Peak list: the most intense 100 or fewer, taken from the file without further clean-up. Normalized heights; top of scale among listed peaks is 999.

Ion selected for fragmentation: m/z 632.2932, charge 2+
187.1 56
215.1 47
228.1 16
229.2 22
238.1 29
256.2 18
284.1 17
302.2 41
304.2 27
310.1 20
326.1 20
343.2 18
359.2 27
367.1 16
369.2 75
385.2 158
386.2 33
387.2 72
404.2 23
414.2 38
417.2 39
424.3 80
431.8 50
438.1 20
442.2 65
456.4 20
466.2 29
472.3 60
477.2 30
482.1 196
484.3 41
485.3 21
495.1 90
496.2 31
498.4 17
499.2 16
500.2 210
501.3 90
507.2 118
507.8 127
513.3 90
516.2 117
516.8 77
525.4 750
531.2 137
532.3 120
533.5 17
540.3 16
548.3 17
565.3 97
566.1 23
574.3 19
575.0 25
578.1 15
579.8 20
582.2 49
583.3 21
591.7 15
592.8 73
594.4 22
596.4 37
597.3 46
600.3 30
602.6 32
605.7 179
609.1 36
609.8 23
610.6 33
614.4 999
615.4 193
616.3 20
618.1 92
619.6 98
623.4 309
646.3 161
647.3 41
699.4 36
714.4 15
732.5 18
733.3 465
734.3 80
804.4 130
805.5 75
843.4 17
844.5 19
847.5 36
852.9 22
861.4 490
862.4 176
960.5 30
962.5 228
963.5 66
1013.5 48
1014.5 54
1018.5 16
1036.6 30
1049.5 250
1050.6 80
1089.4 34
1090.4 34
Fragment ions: 187.1 -> a2 | 215.1 -> b2 | 302.2 -> b3 | 304.2 -> y2 | 385.2 -> b4-H2O | 386.2 -> b4-H2O+i | 442.2 -> b5-H2O | 482.1 -> y9(2+) | 513.3 -> b6-H2O | 525.4 -> y10(2+) | 531.2 -> b6 | 532.3 -> y4 | 600.3 -> b7-H2O | 623.4 -> precursor-H2O(2+) | 646.3 -> y5 | 647.3 -> y5+i | 733.3 -> y6 | 734.3 -> y6+i | 804.4 -> y7 | 805.5 -> y7+i | 847.5 -> b9 | 861.4 -> y8 | 862.4 -> y8+i | 960.5 -> b10 | 962.5 -> y9 | 963.5 -> y9+i | 1049.5 -> y10 | 1050.6 -> y10+i | 1089.4 -> b11
Candidate: DVSTGASNDLER
Match probability: 99%
PTMs: none
Molecular formula: C49H82N16O23
Share of listed intensity explained: 51%
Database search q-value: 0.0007
Precursor neutral mass: 1262.572 Da
Stretches of unproven order: D1-V2

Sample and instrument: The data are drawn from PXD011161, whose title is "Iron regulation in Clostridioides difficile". The analysed material came from Clostridioides difficile 050-P50-2011. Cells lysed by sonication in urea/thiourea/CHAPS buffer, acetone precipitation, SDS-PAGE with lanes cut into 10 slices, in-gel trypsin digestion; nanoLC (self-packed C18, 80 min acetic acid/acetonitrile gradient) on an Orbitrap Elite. Conditions of this sample: material: cells (cytoplasmic proteome); genotype: wild type; treatment: high iron; dose: 15 µM iron; time: exponential growth phase; medium: Clostridium difficile minimal medium (CDMM). For digestion, trypsin was used. For these measurements the instrument was LTQ Orbitrap Elite and fragmentation was done by CID. Fragment m/z values are accurate only to about 0.5.